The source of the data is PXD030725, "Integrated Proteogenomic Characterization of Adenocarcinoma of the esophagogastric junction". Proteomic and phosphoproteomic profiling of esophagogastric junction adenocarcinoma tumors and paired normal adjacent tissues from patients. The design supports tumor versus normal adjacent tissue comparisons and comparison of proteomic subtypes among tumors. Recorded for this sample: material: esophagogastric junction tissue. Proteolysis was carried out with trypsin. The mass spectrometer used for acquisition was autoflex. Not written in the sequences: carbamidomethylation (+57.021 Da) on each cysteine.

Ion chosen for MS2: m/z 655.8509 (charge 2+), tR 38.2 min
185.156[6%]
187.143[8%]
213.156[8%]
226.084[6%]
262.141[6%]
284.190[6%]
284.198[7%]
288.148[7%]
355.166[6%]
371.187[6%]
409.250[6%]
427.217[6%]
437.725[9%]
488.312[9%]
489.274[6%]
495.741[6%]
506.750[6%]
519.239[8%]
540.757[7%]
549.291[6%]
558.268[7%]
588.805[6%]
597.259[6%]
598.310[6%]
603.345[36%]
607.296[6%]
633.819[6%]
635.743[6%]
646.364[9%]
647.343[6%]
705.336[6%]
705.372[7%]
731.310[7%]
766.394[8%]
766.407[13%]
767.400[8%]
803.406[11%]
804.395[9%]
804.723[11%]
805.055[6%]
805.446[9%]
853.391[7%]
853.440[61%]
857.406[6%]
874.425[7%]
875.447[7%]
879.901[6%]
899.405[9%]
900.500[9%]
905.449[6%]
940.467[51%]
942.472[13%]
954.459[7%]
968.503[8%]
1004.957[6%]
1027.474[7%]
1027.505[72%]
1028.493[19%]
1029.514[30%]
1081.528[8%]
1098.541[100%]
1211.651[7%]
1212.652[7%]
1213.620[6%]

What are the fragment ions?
{"488.312": "y4", "603.345": "y5 +D", "766.407": "y6 +Y", "853.440": "y7 +S", "427.217": "y7++", "940.467": "y8 +S", "1027.505": "y9 +S", "1098.541": "y10 +A", "213.156": "b2 +VL", "284.198": "b3 +A", "1081.528": "y10-NH3", "647.343": "prec-NH3++"}

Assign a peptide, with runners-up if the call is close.
VLASSSYDLTVR - 99%

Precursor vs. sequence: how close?
Taking 655.8512 as the calculated m/z, the error equals -0.4 ppm.

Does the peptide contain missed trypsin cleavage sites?
None present.

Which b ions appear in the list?
b2 and b3.